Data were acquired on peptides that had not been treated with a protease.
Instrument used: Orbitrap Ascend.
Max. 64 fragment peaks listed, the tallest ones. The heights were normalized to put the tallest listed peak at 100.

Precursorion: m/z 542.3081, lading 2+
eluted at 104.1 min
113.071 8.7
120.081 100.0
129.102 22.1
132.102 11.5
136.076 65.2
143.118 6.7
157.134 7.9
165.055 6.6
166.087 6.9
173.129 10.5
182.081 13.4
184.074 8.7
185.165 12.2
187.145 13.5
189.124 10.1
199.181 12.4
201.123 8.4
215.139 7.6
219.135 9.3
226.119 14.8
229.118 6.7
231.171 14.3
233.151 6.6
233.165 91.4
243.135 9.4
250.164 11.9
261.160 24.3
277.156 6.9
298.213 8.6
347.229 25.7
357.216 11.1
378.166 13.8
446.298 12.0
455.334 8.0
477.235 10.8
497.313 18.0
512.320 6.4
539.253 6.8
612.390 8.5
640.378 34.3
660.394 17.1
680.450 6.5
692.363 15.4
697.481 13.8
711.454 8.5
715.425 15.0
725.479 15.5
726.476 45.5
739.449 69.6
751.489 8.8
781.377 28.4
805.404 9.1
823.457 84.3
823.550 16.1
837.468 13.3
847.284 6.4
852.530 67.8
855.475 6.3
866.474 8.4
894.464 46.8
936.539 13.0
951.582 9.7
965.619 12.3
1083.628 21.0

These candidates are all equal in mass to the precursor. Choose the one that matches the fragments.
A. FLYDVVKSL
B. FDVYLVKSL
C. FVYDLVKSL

A, sequence FLYDVVKSL. For the b and y ions, the match counts are 9 for A, 5 for B and 6 for C.

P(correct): 0.99
Fragment ions:
mz,ion
120.081,imm(F)
132.102,y1
136.076,imm(Y)
201.123,y2-H2O
215.139,y4-NH3²⁺
219.135,y2
233.165,a2
261.160,b2
347.229,y3
378.166,internal YDV
446.298,y4
477.235,internal YDVV
539.253,b4
660.394,y6
823.457,y7
936.539,y8